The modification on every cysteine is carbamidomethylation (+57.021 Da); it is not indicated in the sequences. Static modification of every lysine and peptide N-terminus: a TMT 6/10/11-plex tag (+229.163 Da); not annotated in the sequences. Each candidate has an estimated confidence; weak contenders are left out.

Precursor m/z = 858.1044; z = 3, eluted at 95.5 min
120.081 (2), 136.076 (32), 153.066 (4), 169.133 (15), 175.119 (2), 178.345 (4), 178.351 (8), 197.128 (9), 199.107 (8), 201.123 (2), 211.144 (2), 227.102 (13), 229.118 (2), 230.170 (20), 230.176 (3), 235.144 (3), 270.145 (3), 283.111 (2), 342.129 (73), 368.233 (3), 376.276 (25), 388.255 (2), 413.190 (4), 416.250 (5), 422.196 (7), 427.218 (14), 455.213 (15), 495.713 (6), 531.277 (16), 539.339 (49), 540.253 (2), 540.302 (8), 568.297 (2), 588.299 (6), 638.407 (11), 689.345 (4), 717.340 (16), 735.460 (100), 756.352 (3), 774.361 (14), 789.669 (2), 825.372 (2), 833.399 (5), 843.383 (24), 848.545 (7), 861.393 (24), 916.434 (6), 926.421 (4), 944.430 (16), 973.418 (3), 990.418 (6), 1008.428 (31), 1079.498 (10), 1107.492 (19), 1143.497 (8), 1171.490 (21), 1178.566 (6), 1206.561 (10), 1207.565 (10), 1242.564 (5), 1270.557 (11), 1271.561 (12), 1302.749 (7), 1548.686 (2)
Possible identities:
1. WDGEGSM(ox)YVPEDLLPVYK	0.99
Cleavages seen: 14 of 17; Source protein: Pyridoxal kinase (PDXK, O00764); Protein positions: 120-137; Precursor neutral mass: 2571.291 Da
Explained peaks:
| m/z | ion |
|---|---|
| 136.076 | imm(Y) |
| 169.133 | int. VP-CO |
| 197.128 | int. VP |
| 199.107 | int. PE-CO |
| 201.123 | int. DL-CO |
| 211.144 | int. LP |
| 227.102 | int. PE |
| 229.118 | int. DL |
| 230.170 | intact tag |
| 342.129 | int. PED |
| 368.233 | y4++ |
| 376.276 | y1 |
| 388.255 | a1 |
| 416.250 | b1 |
| 455.213 | int. PEDL |
| 531.277 | b2 |
| 539.339 | y2 |
| 568.297 | int. PEDLL |
| 588.299 | b3 |
| 638.407 | y3 |
| 689.345 | a4 |
| 717.340 | b4 |
| 735.460 | y4 |
| 756.352 | b5-H2O |
| 774.361 | b5 |
| 833.399 | a6 |
| 843.383 | b6-H2O |
| 848.545 | y5 |
| 861.393 | b6 |
| 944.430 | b7-CH4SO |
| 990.418 | b7-H2O |
| 1008.428 | b7 |
| 1107.492 | b8-CH4SO |
| 1143.497 | a8 |
| 1171.490 | b8 |
| 1206.561 | b9-CH4SO |
| 1207.565 | b9-CH4SO isotope |
| 1242.564 | a9 |
| 1270.557 | b9 |
| 1271.561 | b9 isotope |
| 1302.749 | y9 |

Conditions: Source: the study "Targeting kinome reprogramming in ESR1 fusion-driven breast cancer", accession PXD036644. Species listed for the study: Homo sapiens and Mus musculus. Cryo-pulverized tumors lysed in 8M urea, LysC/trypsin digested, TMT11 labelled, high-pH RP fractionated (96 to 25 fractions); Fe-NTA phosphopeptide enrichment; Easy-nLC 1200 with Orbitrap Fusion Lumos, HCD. Protease for the digest: trypsin. Fragmented using HCD.